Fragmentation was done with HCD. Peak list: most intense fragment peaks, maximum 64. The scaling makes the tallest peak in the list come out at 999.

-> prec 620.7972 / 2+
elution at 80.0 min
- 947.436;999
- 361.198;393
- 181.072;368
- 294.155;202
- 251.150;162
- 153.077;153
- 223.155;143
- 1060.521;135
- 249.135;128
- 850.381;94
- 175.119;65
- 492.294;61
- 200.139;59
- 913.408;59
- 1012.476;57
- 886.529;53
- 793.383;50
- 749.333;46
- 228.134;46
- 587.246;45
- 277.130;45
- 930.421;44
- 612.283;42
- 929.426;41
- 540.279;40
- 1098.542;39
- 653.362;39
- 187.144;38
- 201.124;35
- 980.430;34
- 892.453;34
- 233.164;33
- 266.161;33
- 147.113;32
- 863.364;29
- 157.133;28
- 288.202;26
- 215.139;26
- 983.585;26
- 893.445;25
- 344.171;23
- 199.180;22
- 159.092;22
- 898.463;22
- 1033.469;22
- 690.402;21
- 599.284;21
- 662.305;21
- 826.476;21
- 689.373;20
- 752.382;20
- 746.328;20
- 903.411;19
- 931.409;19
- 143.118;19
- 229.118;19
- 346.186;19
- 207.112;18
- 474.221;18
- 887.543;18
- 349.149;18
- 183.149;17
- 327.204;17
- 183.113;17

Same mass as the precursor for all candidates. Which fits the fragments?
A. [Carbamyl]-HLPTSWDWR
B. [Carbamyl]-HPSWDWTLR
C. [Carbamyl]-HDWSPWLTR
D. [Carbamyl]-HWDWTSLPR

Best fit: A
Matches among the b and y ions: 10 for A, 4 for B, 3 for C and 3 for D.

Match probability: 99%
Annotated peaks:
175.119 → y1
361.198 → y2
662.305 → y4
749.333 → y5
850.381 → y6
947.436 → y7
474.221 → y7 2+
1060.521 → y8
181.072 → b1
294.155 → b2
344.171 → y2-NH3
929.426 → y7-H2O
153.077 → a1
266.161 → a2
612.283 → precursor-NH3 2+
587.246 → internal-PTSWD
159.092 → immonium W